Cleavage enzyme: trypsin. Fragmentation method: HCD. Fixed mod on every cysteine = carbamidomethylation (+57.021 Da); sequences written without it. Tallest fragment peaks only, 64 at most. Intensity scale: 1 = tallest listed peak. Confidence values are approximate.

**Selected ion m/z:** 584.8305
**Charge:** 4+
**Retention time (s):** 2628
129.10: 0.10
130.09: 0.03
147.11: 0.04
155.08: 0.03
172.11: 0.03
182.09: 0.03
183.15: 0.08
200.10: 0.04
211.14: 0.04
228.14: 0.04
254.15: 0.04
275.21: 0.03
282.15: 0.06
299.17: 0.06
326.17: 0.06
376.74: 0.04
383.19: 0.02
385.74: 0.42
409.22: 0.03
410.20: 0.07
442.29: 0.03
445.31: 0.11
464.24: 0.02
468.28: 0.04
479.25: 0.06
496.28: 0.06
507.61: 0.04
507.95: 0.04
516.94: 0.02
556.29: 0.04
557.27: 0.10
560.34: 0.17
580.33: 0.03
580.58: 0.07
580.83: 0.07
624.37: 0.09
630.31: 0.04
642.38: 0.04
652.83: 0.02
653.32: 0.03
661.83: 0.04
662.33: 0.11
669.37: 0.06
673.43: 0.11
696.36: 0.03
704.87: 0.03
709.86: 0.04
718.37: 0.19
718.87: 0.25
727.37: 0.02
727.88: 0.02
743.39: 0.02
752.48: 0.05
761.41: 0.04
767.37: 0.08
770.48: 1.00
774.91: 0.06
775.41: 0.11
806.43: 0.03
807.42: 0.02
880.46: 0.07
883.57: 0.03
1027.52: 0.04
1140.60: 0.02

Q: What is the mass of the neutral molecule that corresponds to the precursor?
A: With 1.00728 as the proton mass, (m/z − 1.00728) × 4 = 2335.293 Da.

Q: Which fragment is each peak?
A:
147.11: y1
275.21: y2
445.31: y4
560.34: y5
673.43: y6
770.48: y7
385.74: y7^2+
883.57: y8
442.29: y8^2+
200.10: b2
299.17: b3
409.22: b11^3+
727.37: b13^2+
129.10: y1-H2O
130.09: y1-NH3
752.48: y7-H2O
376.74: y7-H2O^2+
182.09: b2-H2O
282.15: b3-NH3
410.20: b4-NH3
556.29: b5-H2O
557.27: b5-NH3
669.37: b6-H2O
806.43: b7-H2O
807.42: b7-NH3
661.83: b12-H2O^2+
662.33: b12-NH3^2+
718.37: b13-H2O^2+
718.87: b13-NH3^2+
774.91: b14-H2O^2+
775.41: b14-NH3^2+
172.11: a2
580.33: precursor-H2O^4+
580.58: precursor-NH3^4+
183.15: internal-LP-CO
211.14: internal-LP
228.14: internal-VQ
326.17: internal-PLD
383.19: internal-PLDG
496.28: internal-PLDGL
624.37: internal-PLDGLK
580.83: precursor-NH3^4+ iso1

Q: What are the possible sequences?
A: QAVQFIHKDSADLLPLDGLKK
Confidence: 99%

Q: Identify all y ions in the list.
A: y1, y2, y4, y5, y6, y7 and y8.

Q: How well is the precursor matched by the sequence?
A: The error is +1.2 ppm, given a calculated m/z of 584.8298.

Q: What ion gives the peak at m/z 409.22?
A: Peak m/z 409.22 -> b11^3+: the first 11 residues (QAVQFIHKDSA), charge 3+.